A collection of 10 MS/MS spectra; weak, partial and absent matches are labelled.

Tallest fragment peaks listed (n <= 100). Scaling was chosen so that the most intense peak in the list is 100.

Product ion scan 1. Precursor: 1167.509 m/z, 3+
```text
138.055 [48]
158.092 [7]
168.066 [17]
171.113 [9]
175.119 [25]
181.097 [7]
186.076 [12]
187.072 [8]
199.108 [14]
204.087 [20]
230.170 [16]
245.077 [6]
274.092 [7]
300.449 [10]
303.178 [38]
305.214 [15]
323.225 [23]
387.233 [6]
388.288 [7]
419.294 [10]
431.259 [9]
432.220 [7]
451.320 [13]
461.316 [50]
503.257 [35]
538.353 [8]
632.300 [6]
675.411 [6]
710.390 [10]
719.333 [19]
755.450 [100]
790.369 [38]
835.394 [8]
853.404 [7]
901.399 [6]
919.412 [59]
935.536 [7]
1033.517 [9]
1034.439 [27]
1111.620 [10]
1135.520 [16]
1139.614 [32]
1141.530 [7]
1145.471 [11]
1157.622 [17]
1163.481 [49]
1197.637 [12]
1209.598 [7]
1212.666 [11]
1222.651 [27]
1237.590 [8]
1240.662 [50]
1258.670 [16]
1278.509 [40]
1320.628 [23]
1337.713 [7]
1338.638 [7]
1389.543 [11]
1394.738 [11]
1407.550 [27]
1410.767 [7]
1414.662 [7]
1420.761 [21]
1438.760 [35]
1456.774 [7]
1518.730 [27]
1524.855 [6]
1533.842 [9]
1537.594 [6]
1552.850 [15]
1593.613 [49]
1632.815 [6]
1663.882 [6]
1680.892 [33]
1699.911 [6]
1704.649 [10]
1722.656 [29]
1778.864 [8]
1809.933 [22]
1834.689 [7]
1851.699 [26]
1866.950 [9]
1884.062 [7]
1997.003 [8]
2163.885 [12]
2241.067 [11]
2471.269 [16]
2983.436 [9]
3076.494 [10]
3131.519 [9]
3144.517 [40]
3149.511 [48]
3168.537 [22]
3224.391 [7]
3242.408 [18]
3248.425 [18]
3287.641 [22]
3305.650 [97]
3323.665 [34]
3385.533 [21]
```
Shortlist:
* [+304.2071]-RPGAS[+79.9663]PTGETPTIEEGEEDEDEASEAEGAR	75%
* [+304.2071]-RPGASPT[+79.9663]GETPTIEEGEEDEDEASEAEGAR	15%
* [+304.2071]-RPGASPTGET[+79.9663]PTIEEGEEDEDEASEAEGAR	5%
From protein: Anion exchange protein 2 (SLC4A2, P04920)
Annotation, assuming the first: 755.450 (b5-H3PO4), 919.412 (y9), 461.316 (b1), 1240.662 (b10-H3PO4), 1593.613 (y15), 1163.481 (y11), 1278.509 (y12), 303.178 (y3), 790.369 (y8), 503.257 (y5), 1438.760 (b12-H3PO4), 1680.892 (b14-H3PO4), 1139.614 (b9-H3PO4), 1722.656 (y16), 1034.439 (y10), 1518.730 (b12-H2O), 1407.550 (y13), 1851.699 (y17), 175.119 (y1), 1320.628 (b10-H2O), 1809.933 (b15-H3PO4), 719.333 (y7), 305.214 (whole tag), 199.108 (PT internal), 1389.543 (y13-H2O), 1145.471 (y11-H2O), 1704.649 (y16-H2O), 1866.950 (b16-H3PO4), 1033.517 (b7-H2O), 171.113 (PT-CO internal), 1237.590 (b9), 187.072 (GE internal), 1778.864 (b14), 1337.713 (b11-H3PO4), 432.220 (y4), 1834.689 (y17-NH3), 1209.598 (a9), 1338.638 (b10), 181.097 (PT-H2O internal), 158.092 (y1-NH3), 245.077 (ED internal), 632.300 (y6), 901.399 (y9-H2O)

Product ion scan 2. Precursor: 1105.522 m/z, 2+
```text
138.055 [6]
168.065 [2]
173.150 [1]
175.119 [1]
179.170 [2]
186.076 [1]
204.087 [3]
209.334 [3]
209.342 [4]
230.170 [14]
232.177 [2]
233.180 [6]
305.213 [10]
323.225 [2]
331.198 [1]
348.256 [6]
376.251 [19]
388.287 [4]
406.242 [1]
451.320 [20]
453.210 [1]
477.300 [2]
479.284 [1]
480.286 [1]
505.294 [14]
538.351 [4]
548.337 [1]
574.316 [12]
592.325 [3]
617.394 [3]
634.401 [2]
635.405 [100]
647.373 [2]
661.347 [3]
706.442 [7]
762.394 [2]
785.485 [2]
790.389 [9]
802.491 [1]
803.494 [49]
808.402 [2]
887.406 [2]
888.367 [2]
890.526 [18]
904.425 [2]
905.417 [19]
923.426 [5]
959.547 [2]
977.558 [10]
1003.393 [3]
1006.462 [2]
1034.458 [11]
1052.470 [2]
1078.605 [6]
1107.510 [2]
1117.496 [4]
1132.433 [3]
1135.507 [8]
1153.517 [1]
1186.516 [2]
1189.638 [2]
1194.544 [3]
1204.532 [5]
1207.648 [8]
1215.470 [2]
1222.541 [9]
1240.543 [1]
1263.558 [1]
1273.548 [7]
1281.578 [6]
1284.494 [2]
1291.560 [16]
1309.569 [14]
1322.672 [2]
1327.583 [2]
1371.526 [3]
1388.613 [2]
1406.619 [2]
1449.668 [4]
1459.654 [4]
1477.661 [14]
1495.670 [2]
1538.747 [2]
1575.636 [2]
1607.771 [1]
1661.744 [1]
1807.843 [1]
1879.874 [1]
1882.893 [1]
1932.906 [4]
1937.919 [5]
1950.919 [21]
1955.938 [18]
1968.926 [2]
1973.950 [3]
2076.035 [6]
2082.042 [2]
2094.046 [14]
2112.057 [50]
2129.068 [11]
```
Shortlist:
* [+304.2071]-AES[+79.9663]SEDETSSPAPSK[+304.2071]	55%
* [+304.2071]-AESS[+79.9663]EDETSSPAPSK[+304.2071]	40%
From protein: Rab-interacting lysosomal protein (RILP, Q96NA2)
Annotation, assuming the first: 635.405 (y3), 803.494 (y5), 451.320 (y1), 376.251 (b1), 905.417 (b6-H3PO4), 890.526 (y6), 1477.661 (b12-H3PO4), 505.294 (b2), 1309.569 (b10-H3PO4), 574.316 (b3-H3PO4), 1034.458 (b7-H3PO4), 977.558 (y7), 305.213 (whole tag), 1222.541 (b9-H3PO4), 790.389 (b5-H3PO4), 1207.648 (y9), 1135.507 (b8-H3PO4), 706.442 (y4), 348.256 (a1), 1078.605 (y8), 538.351 (y2), 661.347 (b4-H3PO4), 1003.393 (b6), 617.394 (y3-H2O), 1132.433 (b7), 1189.638 (y9-H2O), 1538.747 (y12), 477.300 (a2), 888.367 (b5), 1215.470 (b8-H2O), 785.485 (y5-H2O), 1406.619 (b11-H3PO4), 1575.636 (b12), 1322.672 (y10), 959.547 (y7-H2O), 1607.771 (y13-H3PO4), 1661.744 (b14-H3PO4)

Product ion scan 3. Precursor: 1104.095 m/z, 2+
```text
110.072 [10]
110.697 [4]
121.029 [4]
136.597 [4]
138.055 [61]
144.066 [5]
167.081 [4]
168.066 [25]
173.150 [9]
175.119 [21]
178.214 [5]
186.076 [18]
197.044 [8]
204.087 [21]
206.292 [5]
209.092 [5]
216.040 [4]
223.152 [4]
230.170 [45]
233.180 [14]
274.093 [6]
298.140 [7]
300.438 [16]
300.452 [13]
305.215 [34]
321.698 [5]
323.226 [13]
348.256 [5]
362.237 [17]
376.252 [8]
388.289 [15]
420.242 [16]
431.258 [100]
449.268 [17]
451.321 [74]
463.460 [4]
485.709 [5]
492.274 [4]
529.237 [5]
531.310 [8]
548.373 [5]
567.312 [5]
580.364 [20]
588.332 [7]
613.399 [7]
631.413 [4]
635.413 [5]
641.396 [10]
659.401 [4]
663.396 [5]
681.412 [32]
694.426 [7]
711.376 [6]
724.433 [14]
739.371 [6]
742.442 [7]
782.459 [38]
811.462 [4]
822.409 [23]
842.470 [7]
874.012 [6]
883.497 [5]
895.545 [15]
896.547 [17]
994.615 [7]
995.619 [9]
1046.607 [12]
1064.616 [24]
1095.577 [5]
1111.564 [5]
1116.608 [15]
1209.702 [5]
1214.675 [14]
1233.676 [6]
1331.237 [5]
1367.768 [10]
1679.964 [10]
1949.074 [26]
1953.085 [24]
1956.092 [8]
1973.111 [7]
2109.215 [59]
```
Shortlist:
* [+304.2071]-GS[+79.9663]PLTSASQVLTTEK[+304.2071]	99%
From protein: Cardiomyopathy-associated protein 5 (CMYA5, Q8N3K9)
Annotation: 431.258 (b2-H3PO4), 451.321 (y1), 782.459 (y4), 305.215 (whole tag), 681.412 (y3), 822.409 (b5-H2O), 580.364 (y2), 896.547 (y5 isotope), 362.237 (b1), 895.545 (y5), 1214.675 (b10-H3PO4), 1367.768 (y10), 641.396 (b4-H3PO4), 742.442 (b5-H3PO4), 994.615 (y6), 711.376 (a4), 739.371 (b4), 1209.702 (y8), 529.237 (b2), 1095.577 (precursor-NH3 2+), 663.396 (y3-H2O)

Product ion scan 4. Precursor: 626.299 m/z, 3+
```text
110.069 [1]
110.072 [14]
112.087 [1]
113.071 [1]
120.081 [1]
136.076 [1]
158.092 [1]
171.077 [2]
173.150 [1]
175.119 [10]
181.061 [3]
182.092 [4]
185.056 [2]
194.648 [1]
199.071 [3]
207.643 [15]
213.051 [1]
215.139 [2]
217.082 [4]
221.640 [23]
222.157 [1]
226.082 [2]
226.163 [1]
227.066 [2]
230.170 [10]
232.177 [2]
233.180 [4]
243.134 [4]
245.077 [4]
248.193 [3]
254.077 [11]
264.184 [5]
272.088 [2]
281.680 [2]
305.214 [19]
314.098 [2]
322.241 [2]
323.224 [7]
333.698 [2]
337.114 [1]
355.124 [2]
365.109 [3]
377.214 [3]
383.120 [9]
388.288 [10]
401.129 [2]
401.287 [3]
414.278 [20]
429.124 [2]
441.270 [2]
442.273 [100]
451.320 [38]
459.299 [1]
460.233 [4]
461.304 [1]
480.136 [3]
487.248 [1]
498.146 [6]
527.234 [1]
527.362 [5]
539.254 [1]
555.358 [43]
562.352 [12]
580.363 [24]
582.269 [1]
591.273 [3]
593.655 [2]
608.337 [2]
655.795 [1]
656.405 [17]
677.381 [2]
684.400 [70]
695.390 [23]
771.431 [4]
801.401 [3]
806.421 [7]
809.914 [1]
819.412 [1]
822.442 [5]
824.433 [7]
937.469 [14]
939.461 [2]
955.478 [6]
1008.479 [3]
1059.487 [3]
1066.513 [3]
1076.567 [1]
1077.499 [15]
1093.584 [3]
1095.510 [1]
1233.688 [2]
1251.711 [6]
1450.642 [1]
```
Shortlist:
* [+304.2071]-HLESS[+79.9663]DEDEK[+304.2071]	80%
* [+304.2071]-HLES[+79.9663]SDEDEK[+304.2071]	20%
From protein: Utrophin (UTRN, P46939)
Annotation, assuming the first: 442.273 (b1), 684.400 (b3), 555.358 (b2), 451.320 (y1), 580.363 (y2), 221.640 (b1 2+), 695.390 (y3), 414.278 (a1), 305.214 (whole tag), 656.405 (a3), 110.072 (imm(H)), 562.352 (y2-H2O), 824.433 (y4), 806.421 (y4-H2O), 955.478 (b6-H3PO4), 527.362 (a2), 771.431 (b4), 243.134 (LE internal), 245.077 (DE internal), 217.082 (ES internal), 199.071 (ES-H2O internal), 377.214 (b4-H2O 2+), 1008.479 (y6-H3PO4), 215.139 (LE-CO internal), 939.461 (y5), 281.680 (y2-H2O 2+), 677.381 (y3-H2O), 227.066 (DE-H2O internal), 333.698 (b3-H2O 2+), 1095.510 (y7-H3PO4), 527.234 (b6 2+), 226.163 (y1 2+)

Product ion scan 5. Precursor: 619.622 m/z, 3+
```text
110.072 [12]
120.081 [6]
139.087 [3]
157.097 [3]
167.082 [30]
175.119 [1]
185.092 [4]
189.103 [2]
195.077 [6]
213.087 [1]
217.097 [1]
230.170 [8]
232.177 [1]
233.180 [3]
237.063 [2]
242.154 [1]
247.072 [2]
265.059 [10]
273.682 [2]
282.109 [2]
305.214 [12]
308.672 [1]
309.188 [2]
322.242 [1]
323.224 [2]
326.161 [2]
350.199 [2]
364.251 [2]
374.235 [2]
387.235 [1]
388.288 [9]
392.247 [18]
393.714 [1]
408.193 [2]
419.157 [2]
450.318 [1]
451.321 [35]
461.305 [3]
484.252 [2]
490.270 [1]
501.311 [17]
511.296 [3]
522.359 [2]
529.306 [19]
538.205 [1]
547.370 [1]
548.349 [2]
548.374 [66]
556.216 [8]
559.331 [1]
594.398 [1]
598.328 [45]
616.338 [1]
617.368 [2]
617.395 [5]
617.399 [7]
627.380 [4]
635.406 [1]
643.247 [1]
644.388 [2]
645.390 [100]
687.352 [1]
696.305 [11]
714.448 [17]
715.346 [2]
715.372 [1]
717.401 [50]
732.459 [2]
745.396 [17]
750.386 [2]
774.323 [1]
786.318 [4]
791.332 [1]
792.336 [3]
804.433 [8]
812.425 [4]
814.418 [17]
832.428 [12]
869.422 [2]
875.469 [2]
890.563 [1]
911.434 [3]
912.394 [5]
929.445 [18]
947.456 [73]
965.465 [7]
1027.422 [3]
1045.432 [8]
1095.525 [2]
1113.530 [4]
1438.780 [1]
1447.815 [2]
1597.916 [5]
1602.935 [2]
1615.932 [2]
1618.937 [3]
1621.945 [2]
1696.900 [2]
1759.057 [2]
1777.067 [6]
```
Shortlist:
* [+304.2071]-SHS[+79.9663]FSDPS[+79.9663]PK[+304.2071]	60%
* [+304.2071]-SHSFS[+79.9663]DPS[+79.9663]PK[+304.2071]	40%
Annotation, assuming the first: 947.456 (b6-H3PO4), 548.374 (y2), 598.328 (b3-H3PO4), 451.321 (y1), 529.306 (b2), 392.247 (b1), 714.448 (y4-H3PO4), 501.311 (a2), 745.396 (b4-H3PO4), 110.072 (imm(H)), 305.214 (whole tag), 832.428 (b5-H3PO4), 696.305 (b3), 265.059 (PS[+79.9663] internal), 1045.432 (b6), 120.081 (imm(F)), 617.395 (y3-H3PO4), 912.394 (b5-H2O), 812.425 (y4), 185.092 (DP-CO internal), 1027.422 (b6-H2O), 511.296 (b2-H2O), 237.063 (PS[+79.9663]-CO internal), 364.251 (a1), 213.087 (DP internal), 715.372 (y3)

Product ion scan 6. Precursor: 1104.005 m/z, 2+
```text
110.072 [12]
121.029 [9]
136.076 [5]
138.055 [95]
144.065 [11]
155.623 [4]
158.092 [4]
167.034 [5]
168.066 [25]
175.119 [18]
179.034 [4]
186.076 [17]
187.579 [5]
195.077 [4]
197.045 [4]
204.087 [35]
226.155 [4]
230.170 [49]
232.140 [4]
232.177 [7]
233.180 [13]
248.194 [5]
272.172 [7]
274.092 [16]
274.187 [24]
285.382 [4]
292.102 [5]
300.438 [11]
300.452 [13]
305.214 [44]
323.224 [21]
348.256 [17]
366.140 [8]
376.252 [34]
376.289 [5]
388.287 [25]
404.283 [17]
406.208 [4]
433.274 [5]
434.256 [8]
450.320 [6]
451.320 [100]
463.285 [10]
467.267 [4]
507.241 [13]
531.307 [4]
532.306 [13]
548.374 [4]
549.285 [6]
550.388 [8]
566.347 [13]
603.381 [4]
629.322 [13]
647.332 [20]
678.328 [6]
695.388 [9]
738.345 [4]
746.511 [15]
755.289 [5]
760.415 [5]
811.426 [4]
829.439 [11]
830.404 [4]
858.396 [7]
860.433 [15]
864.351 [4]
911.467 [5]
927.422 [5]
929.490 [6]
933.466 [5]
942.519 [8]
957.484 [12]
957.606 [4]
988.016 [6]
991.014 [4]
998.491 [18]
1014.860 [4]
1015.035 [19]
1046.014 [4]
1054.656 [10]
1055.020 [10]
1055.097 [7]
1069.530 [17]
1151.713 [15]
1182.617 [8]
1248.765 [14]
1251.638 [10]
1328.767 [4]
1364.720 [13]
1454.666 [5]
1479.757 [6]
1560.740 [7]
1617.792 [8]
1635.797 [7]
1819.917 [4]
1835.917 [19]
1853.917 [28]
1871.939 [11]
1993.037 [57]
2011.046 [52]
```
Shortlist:
* [+304.2071]-ASS[+79.9663]DLS[+79.9663]IASSEEDK[+304.2071]	98%
From protein: STE20-like serine/threonine-protein kinase (SLK, Q9H2G2)
Annotation: 451.320 (y1), 305.214 (whole tag), 376.252 (b1), 647.332 (b4-H3PO4), 998.491 (y6), 348.256 (a1), 1069.530 (y7), 1364.720 (y10-H3PO4), 566.347 (y2), 532.306 (b3-H3PO4), 463.285 (b2), 1251.638 (y9-H3PO4), 1055.020 (precursor-H3PO4 2+), 695.388 (y3), 1182.617 (y8), 858.396 (b5), 1479.757 (y11-H3PO4), 760.415 (b5-H3PO4), 911.467 (y5), 927.422 (b6-H3PO4), 864.351 (y12-NH3 2+), 830.404 (a5)

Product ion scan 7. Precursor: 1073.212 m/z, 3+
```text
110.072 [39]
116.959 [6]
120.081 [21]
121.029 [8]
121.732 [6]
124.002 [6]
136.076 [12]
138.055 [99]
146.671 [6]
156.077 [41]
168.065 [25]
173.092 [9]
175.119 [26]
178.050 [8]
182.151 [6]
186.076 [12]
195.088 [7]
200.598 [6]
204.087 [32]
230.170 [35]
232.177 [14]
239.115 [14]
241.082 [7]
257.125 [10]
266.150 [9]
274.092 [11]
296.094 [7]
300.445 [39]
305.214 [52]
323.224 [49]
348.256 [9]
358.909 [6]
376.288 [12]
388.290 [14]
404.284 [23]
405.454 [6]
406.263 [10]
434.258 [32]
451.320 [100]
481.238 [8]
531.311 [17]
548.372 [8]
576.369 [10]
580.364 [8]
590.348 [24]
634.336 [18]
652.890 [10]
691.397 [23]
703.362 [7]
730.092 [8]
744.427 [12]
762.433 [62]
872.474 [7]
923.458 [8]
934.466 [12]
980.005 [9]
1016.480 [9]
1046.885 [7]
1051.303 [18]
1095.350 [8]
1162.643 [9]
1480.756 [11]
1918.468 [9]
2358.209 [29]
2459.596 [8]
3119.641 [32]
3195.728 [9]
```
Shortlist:
* [+304.2071]-VGETAPGFVYS[+79.9663]EYEK[+304.2071]EYEK[+304.2071]	65%
* [+304.2071]-VGETAPGFVY[+79.9663]SEYEK[+304.2071]EYEK[+304.2071]	15%
* [+304.2071]-VGETAPGFVYSEY[+79.9663]EK[+304.2071]EYEK[+304.2071]	15%
From protein: Titin (TTN, Q8WZ42)
Annotation, assuming the first: 451.320 (y1), 762.433 (b5), 305.214 (whole tag), 2358.209 (y14-H3PO4), 590.348 (b3), 404.284 (b1), 691.397 (b4), 120.081 (imm(F)), 136.076 (imm(Y)), 744.427 (b5-H2O), 376.288 (a1), 652.890 (y5 2+), 1162.643 (b9), 580.364 (y2), 872.474 (y4)

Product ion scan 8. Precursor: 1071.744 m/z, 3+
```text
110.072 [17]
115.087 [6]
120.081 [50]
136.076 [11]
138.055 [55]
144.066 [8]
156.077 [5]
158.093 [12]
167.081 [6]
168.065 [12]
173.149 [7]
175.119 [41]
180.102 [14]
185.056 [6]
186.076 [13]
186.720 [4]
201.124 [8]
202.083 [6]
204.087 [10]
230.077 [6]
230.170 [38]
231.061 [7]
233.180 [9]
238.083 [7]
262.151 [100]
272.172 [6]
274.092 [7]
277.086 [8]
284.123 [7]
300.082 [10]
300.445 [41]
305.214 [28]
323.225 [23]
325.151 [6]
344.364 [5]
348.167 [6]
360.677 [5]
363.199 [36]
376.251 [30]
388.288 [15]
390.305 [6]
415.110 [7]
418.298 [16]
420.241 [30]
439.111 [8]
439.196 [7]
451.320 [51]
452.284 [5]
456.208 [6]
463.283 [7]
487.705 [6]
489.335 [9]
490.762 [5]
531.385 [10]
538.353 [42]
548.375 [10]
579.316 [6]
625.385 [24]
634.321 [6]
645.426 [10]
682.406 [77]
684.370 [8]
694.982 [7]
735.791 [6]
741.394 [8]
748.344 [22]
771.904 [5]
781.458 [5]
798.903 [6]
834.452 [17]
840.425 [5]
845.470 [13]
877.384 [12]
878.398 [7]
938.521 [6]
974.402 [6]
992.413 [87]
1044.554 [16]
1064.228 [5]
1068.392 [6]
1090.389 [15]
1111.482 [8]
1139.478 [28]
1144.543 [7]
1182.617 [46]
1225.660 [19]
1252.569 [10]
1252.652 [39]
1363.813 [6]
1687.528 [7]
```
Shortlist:
* [+304.2071]-DSGS[+79.9663]DEDFLM[+15.9949]EDDDDS[+79.9663]DYGSSK[+304.2071]	70%
* [+304.2071]-DS[+79.9663]GSDEDFLM[+15.9949]EDDDDS[+79.9663]DYGSSK[+304.2071]	25%
From protein: Nuclear ubiquitous casein and cyclin-dependent kinase substrate 1 (NUCKS1, Q9H1E3)
Annotation, assuming the first: 992.413 (b7-H3PO4), 682.406 (y4), 451.320 (y1), 120.081 (imm(F)), 538.353 (y2), 420.241 (b1), 305.214 (whole tag), 1139.478 (b8-H3PO4), 625.385 (y3), 748.344 (b5-H3PO4), 1090.389 (b7), 845.470 (y5), 877.384 (b6-H3PO4), 136.076 (imm(Y)), 1252.569 (b9-H3PO4), 1144.543 (y8-H3PO4)

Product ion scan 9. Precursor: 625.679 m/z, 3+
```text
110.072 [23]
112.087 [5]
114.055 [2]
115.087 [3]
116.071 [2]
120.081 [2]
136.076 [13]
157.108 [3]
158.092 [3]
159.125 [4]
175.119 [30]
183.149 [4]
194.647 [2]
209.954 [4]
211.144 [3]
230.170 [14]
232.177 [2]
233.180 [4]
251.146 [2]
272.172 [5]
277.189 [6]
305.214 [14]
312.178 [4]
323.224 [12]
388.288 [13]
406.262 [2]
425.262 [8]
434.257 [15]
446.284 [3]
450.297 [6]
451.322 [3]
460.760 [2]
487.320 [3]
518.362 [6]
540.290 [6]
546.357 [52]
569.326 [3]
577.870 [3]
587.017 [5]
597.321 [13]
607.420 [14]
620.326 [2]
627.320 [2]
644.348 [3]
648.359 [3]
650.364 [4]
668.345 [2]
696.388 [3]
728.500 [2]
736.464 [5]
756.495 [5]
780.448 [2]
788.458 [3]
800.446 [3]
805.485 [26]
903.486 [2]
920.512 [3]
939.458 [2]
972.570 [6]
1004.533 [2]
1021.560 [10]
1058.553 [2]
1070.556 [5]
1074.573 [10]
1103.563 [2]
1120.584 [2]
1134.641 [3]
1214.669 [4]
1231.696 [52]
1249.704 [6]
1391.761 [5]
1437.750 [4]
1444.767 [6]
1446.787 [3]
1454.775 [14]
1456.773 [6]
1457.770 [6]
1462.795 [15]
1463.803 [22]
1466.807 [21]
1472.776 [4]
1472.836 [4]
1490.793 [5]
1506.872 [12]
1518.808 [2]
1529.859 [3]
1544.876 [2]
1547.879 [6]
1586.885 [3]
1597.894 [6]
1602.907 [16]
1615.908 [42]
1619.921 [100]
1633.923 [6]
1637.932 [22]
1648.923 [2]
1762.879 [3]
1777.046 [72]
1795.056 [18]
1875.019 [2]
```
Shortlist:
* [+42.0106]-AK[+304.2071]PLTDS[+79.9663]EK[+304.2071]R	99%
From protein: Glycogen phosphorylase, brain form (PYGB, P11216)
Annotation: 1231.696 (y8-H3PO4), 546.357 (b2), 175.119 (y1), 805.485 (y4-H3PO4), 607.420 (y2), 305.214 (whole tag), 1021.560 (y6-H3PO4), 972.570 (b6), 518.362 (a2), 736.464 (y3), 756.495 (b4), 112.087 (imm(R-NH3)), 920.512 (y5-H3PO4), 1134.641 (y7-H3PO4), 158.092 (y1-NH3), 157.108 (y1-H2O), 728.500 (a4), 460.760 (y5-H3PO4 2+), 1875.019 (precursor), 114.055 (b1)

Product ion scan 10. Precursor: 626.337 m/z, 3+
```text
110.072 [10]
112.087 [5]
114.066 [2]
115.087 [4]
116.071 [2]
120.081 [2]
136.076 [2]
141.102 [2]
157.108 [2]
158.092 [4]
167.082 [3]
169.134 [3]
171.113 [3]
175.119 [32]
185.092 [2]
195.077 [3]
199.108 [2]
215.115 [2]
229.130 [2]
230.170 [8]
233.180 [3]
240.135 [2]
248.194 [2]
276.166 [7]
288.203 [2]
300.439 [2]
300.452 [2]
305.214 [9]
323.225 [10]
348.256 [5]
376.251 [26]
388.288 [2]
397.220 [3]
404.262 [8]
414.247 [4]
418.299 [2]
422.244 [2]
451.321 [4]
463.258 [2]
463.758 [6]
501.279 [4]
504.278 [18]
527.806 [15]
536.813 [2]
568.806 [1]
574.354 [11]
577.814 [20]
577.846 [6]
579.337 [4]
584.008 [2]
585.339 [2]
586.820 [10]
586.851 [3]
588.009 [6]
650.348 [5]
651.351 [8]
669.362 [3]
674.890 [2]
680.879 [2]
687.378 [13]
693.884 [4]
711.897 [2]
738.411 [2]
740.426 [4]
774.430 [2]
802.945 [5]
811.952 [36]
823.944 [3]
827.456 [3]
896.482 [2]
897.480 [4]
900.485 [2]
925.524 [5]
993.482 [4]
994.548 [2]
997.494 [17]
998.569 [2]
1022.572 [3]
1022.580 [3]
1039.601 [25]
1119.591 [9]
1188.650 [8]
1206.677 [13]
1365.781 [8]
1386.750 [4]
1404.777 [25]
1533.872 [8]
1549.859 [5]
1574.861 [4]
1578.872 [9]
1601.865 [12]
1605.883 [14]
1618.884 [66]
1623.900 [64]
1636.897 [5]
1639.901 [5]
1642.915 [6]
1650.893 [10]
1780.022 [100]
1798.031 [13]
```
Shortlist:
* [+304.2071]-APTPS[+79.9663]PVRSVSPAAR	95%
From protein: Titin (TTN, Q8WZ42)
Annotation: 175.119 (y1), 376.251 (b1), 1039.601 (y10), 687.378 (y7), 574.354 (b3), 305.214 (whole tag), 1365.781 (b11-H3PO4), 1533.872 (b13-H3PO4), 348.256 (a1), 925.524 (y9-NH3), 112.087 (imm(R-NH3)), 158.092 (y1-NH3), 501.279 (y5), 414.247 (y4), 740.426 (b5-H3PO4), 1022.572 (y10-NH3), 669.362 (y7-H2O), 397.220 (y4-NH3), 157.108 (y1-H2O), 240.135 (PAA internal), 422.244 (y8 2+), 229.130 (y2-NH3)

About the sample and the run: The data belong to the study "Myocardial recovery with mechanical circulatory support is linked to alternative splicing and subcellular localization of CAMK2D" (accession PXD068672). Derived from Homo sapiens. Digest: trypsin. The measurements were made on Q Exactive HF-X. Multiply charged fragments may be listed at their singly charged m/z, since the data were charge-deconvoluted.